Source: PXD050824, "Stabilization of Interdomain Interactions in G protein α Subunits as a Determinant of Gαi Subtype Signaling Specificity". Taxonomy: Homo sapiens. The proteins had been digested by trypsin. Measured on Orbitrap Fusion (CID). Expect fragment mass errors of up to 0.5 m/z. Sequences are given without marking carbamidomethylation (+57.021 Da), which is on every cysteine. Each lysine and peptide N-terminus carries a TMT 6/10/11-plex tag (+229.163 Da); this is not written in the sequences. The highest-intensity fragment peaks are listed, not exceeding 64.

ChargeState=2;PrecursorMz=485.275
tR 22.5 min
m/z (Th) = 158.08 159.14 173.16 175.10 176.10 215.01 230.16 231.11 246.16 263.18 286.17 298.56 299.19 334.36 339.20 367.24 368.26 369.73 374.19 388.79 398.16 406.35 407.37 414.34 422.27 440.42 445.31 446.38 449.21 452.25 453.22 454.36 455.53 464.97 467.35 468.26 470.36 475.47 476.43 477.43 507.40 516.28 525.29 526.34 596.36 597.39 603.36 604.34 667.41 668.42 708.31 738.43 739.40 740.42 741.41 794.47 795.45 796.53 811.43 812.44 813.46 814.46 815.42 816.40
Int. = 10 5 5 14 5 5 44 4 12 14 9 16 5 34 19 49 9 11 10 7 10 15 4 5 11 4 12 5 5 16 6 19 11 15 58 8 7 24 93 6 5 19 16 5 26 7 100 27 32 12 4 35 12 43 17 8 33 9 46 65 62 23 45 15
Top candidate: HSAAAAGR
Estimated probability: 99%
Modifications: only the fixed ones
Chemical formula: C37[13C]4H69N14[15N]O12
Theoretical neutral mass: 968.5355 Da
Cleavages seen: 7 of 7
Source protein: Scavenger receptor class F member 2 (SCARF2, Q96GP6)
Residues: 677-684
Organism: Homo sapiens
Observed mass: 968.535 Da
Order taken from the database: none
Matched peaks:
175.10	y1
374.19	y4
445.31	y5
516.28	y6
603.36	y7
367.24	b1
454.36	b2
525.29	b3
596.36	b4
667.41	b5
334.36	b5^2+
738.43	b6
369.73	b6^2+
795.45	b7
158.08	y1-NH3
286.17	y3-NH3
507.40	b3-H2O
339.20	a1
476.43	precursor-H2O^2+
368.26	b1 isotope
446.38	y5 isotope
526.34	b3 isotope
597.39	b4 isotope
604.34	y7 isotope
668.42	b5 isotope
739.40	b6 isotope
796.53	b7 isotope